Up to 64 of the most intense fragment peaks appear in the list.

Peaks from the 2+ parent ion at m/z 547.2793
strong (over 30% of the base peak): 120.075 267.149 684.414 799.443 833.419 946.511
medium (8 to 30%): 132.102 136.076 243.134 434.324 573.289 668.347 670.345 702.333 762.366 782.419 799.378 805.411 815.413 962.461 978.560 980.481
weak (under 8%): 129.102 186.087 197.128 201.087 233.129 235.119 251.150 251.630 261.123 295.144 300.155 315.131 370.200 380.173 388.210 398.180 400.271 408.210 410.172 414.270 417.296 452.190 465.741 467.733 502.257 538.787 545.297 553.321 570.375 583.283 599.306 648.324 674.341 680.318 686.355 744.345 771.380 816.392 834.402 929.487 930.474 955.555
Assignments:
132.102 → y1
583.283 → y5
930.474 → y8
465.741 → y8++
261.123 → b2
398.180 → b3
648.324 → b5
762.366 → b6
962.461 → b8
243.134 → y2-H2O
815.413 → y7-H2O
408.210 → y7-H2O++
380.173 → b3-H2O
744.345 → b6-H2O
233.129 → a2
315.131 → int. NAE
388.210 → int. HLH
452.190 → int. HNAE
599.306 → int. PHLHN
670.345 → int. PHLHNA
136.076 → Imm-Y
Proposed sequence: YPHLHNAEL
P(correct): 99%
Molecular formula: C50H72N14O14
Calculated monoisotopic mass: 1092.5352 Da
Cleavages seen: 7 of 8
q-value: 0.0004
Measured neutral mass: 1092.544 Da
Order not shown by the fragments: A7-E8
Looks chimeric with: FFDNRPGKL (2+, m/z 547.29): b2 295.144, b3 410.172, y4 414.270, y5 570.375, b5 680.318, y6 684.414, y7 799.443, y8 946.511

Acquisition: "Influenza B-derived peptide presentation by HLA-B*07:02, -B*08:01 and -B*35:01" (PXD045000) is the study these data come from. Sample organism: Homo sapiens. Sample conditions: strain: C1R.B*35:01; material: B-lymphoblastoid cells; genotype: transfected with HLA-B*35:01; treatment: uninfected; extract: HLA class I peptides immunopurified with W6/32 antibody; fraction: pool 6. Enzyme field: none; sample not digested. Acquired on Q Exactive.